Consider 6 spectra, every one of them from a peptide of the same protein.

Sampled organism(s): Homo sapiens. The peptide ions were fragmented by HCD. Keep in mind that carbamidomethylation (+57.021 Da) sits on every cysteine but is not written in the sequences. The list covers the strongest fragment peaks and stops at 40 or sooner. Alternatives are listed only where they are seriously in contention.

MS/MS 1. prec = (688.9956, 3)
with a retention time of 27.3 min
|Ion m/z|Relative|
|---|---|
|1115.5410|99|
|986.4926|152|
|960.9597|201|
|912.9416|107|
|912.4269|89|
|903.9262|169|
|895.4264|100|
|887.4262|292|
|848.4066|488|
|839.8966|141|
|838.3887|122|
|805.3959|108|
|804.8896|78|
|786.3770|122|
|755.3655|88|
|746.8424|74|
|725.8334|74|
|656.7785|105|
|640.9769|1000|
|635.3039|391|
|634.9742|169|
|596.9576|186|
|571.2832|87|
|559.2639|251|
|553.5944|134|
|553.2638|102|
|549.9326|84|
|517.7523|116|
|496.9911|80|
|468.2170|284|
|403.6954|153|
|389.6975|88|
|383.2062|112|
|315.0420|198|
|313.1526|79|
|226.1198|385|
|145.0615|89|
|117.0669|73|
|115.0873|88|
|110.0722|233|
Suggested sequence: GSPQSVQEHEVTSQTSHLN
ID confidence: 0.99
Ion assignments:
* 640.9769 = y17³⁺
* 848.4066 = y15²⁺
* 887.4262 = y8
* 110.0722 = imm. H
* 960.9597 = y17²⁺
* 903.9262 = y16-NH3²⁺
* 986.4926 = y9
* 839.8966 = y15-NH3²⁺
* 786.3770 = y7
* 383.2062 = y3
* 805.3959 = y14²⁺ isotope
* 1115.5410 = y10
* 145.0615 = b2
* 912.4269 = y16²⁺
* 571.2832 = y5
* 313.1526 = int(SPQ)
* 804.8896 = y14²⁺
* 746.8424 = y13-NH3²⁺
* 117.0669 = a2

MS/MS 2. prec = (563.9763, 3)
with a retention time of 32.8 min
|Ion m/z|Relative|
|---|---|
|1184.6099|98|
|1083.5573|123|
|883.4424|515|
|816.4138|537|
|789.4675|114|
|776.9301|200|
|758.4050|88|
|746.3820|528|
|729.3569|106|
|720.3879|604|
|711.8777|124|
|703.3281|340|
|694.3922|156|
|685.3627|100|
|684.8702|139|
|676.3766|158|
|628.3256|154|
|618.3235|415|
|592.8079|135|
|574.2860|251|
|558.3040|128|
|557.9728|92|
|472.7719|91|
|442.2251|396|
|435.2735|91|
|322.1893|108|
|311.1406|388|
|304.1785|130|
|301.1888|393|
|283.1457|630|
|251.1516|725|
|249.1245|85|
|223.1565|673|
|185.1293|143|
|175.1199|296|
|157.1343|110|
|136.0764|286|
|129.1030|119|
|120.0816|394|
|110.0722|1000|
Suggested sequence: HLALATSIHQSQLDR
ID confidence: 0.99
Ion assignments:
* 110.0722 = imm. H
* 251.1516 = b2
* 223.1565 = a2
* 720.3879 = y13²⁺
* 746.3820 = y6
* 883.4424 = y7
* 618.3235 = y5
* 442.2251 = y7²⁺
* 175.1199 = y1
* 776.9301 = y14²⁺
* 676.3766 = b7-H2O
* 694.3922 = b7
* 628.3256 = y11²⁺
* 185.1293 = int(LA)
* 684.8702 = y12²⁺
* 592.8079 = y10²⁺
* 558.3040 = precursor-NH3³⁺
* 711.8777 = y13-NH3²⁺
* 1083.5573 = y9
* 789.4675 = b8-H2O
* 157.1343 = int(LA-CO)
* 322.1893 = b3
* 729.3569 = y6-NH3
* 1184.6099 = y10
* 557.9728 = precursor-H2O³⁺
* 435.2735 = b4
* 472.7719 = b9²⁺
* 758.4050 = b14²⁺

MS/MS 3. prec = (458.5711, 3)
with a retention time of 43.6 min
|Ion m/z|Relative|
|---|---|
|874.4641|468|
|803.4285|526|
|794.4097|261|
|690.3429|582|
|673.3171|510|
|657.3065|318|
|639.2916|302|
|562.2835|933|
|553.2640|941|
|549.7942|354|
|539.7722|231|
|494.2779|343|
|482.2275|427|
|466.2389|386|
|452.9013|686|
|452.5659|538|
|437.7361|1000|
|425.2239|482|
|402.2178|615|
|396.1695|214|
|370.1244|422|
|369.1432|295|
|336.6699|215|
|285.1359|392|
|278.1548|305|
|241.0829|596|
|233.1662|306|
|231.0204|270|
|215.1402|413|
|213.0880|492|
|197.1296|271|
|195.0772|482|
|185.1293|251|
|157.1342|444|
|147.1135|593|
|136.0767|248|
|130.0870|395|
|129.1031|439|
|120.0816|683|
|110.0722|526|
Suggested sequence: QEELALQHFMK
ID confidence: 0.99
Ion assignments:
* 437.7361 = y7²⁺
* 553.2640 = b5-H2O
* 562.2835 = y4
* 452.9013 = precursor-H2O³⁺ isotope
* 120.0816 = imm. F
* 402.2178 = y6²⁺
* 241.0829 = b2-NH3
* 147.1135 = y1
* 690.3429 = y5
* 452.5659 = precursor-H2O³⁺
* 110.0722 = imm. H
* 803.4285 = y6
* 673.3171 = y5-NH3
* 425.2239 = y3
* 874.4641 = y7
* 157.1342 = int(LA-CO)
* 129.1031 = y1-H2O
* 482.2275 = b4-H2O
* 370.1244 = b3-NH3
* 130.0870 = y1-NH3
* 285.1359 = int(HF)
* 466.2389 = b8-H2O²⁺
* 549.7942 = y9-H2O²⁺
* 494.2779 = y8²⁺
* 278.1548 = y2
* 369.1432 = b3-H2O
* 794.4097 = b7-H2O
* 185.1293 = int(LA)
* 539.7722 = b9-H2O²⁺

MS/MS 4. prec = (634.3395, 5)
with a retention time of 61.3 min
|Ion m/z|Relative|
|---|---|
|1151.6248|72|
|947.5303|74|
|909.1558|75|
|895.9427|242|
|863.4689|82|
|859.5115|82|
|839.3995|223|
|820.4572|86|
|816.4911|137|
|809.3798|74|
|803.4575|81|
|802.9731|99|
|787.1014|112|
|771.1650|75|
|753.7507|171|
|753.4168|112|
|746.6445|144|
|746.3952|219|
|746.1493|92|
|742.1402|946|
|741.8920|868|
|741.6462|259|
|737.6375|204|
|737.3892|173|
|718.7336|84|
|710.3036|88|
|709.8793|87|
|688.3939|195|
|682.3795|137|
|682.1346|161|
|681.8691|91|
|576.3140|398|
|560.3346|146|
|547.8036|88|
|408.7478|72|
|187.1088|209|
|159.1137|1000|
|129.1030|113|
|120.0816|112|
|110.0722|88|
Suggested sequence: SVQEHEVTSQTSHLNLLLGFMKQWKAR
ID confidence: 0.99
Ion assignments:
* 159.1137 = a2
* 576.3140 = y9²⁺
* 895.9427 = b16²⁺
* 839.3995 = b15²⁺
* 187.1088 = b2
* 688.3939 = y5
* 753.7507 = y19³⁺ isotope
* 560.3346 = y4
* 816.4911 = y6
* 787.1014 = y20³⁺
* 120.0816 = imm. F
* 753.4168 = y19³⁺
* 110.0722 = imm. H
* 547.8036 = y8²⁺
* 859.5115 = y14²⁺
* 947.5303 = y7
* 809.3798 = b7
* 1151.6248 = y9
* 408.7478 = y6²⁺

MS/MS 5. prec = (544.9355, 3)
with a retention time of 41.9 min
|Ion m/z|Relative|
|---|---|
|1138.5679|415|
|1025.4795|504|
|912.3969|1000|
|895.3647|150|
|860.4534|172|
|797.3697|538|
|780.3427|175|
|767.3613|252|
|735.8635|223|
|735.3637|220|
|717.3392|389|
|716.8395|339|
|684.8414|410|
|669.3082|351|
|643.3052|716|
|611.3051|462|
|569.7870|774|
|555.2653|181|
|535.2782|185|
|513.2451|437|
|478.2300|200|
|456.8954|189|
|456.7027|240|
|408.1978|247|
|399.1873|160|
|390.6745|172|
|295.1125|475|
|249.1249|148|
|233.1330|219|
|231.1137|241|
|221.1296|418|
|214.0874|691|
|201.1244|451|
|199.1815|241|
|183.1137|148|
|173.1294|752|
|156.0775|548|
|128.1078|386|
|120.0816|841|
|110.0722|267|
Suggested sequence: VTFM(+15.99)LLDQNNREH
ID confidence: 0.99
Ion assignments:
* 912.3969 = y7
* 120.0816 = imm. F
* 569.7870 = y9²⁺
* 173.1294 = a2
* 643.3052 = y10²⁺
* 156.0775 = y1
* 797.3697 = y6
* 1025.4795 = y8
* 295.1125 = int(FM(+15.99))
* 611.3051 = y10-CH4SO²⁺
* 201.1244 = b2
* 513.2451 = y8²⁺
* 221.1296 = int(TF-CO)
* 1138.5679 = y9
* 684.8414 = y11-CH4SO²⁺
* 717.3392 = y11²⁺ isotope
* 669.3082 = y5
* 716.8395 = y11²⁺
* 110.0722 = imm. H
* 767.3613 = y12²⁺
* 408.1978 = int(FM(+15.99)L)
* 231.1137 = int(TF-H2O)
* 456.7027 = y7²⁺
* 735.8635 = y12-CH4SO²⁺ isotope
* 735.3637 = y12-CH4SO²⁺
* 478.2300 = y11³⁺
* 555.2653 = y4
* 780.3427 = y6-NH3
* 390.6745 = y6-NH3²⁺
* 399.1873 = y6²⁺
* 895.3647 = y7-NH3
* 249.1249 = int(TF)
* 183.1137 = b2-H2O

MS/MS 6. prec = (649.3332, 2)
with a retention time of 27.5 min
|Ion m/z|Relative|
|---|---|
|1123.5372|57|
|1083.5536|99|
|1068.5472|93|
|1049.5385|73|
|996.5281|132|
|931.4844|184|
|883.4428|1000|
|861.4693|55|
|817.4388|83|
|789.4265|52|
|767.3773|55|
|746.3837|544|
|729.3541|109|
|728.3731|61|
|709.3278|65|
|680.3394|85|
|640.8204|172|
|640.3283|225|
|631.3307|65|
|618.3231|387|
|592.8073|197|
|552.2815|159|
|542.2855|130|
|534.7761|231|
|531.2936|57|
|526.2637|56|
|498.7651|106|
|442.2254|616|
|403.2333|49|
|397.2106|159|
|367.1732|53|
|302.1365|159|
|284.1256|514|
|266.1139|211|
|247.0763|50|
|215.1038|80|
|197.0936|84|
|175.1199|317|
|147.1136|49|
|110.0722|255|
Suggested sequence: (+42.01)-ATSIHQSQLDR
ID confidence: 0.99
Ion assignments:
* 883.4428 = y7
* 442.2254 = y7²⁺
* 746.3837 = y6
* 284.1256 = b3-H2O
* 618.3231 = y5
* 175.1199 = y1
* 110.0722 = imm. H
* 640.3283 = precursor-H2O²⁺
* 592.8073 = y10²⁺
* 640.8204 = precursor-NH3²⁺
* 302.1365 = b3
* 397.2106 = b4-H2O
* 552.2815 = b5
* 996.5281 = y8
* 542.2855 = y9²⁺
* 729.3541 = y6-NH3
* 498.7651 = y8²⁺
* 1083.5536 = y9
* 680.3394 = b6
* 197.0936 = b2-H2O
* 215.1038 = b2
* 728.3731 = y6-H2O
* 531.2936 = y4
* 1123.5372 = b10
* 767.3773 = b7
* 403.2333 = y3

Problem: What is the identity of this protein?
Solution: TNF receptor-associated factor 1 (TRAF1, Q13077).

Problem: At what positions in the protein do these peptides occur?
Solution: GSPQSVQEHEVTSQTSHLN (99-117), SVQEHEVTSQTSHLNLLLGFMKQWKAR (103-129), QEELALQHFMK (173-183), HLALATSIHQSQLDR (212-226), ATSIHQSQLDR (216-226), VTFMLLDQNNREH (345-357).

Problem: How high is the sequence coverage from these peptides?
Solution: The peptides cover 70 of the 416 residues, i.e. 17%.